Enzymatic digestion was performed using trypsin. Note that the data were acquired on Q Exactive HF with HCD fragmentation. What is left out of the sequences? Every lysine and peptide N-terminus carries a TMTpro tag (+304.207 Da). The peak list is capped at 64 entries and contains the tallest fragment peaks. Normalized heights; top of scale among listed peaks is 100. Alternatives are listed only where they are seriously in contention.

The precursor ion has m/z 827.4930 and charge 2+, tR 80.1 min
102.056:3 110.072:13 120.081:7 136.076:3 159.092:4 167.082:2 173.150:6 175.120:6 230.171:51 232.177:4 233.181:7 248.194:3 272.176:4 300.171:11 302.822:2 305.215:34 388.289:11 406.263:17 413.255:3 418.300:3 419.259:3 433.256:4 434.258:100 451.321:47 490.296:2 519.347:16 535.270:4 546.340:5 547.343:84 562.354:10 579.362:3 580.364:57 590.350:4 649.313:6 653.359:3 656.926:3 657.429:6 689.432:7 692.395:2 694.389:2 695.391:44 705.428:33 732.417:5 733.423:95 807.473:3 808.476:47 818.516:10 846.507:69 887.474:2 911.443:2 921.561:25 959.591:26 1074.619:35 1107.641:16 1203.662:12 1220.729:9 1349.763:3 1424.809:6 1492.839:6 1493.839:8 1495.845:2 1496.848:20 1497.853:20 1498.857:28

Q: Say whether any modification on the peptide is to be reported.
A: No.

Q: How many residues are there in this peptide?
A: It has 8 residues.

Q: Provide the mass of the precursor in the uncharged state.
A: Take the m/z, subtract 1.00728, multiply what remains by 2, and you get 1652.971 Da.

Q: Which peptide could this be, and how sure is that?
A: ELWIIDEK
Match probability: 99%

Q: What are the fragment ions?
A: y1 at 451.321, y2 at 580.364, y3 at 695.391, y4 at 808.476, y5 at 921.561, y6 at 1107.641, y7 at 1220.729, b1 at 434.258, b2 at 547.343, b3 at 733.423, b4 at 846.507, b5 at 959.591, b6 at 1074.619, b7 at 1203.662, y2-H2O at 562.354, a1 at 406.263, a2 at 519.347, a3 at 705.428, a4 at 818.516, int(LW-CO) at 272.176, int(LW) at 300.171, int(LWI) at 413.255, imm(E) at 102.056, imm(W) at 159.092, intact tag at 305.215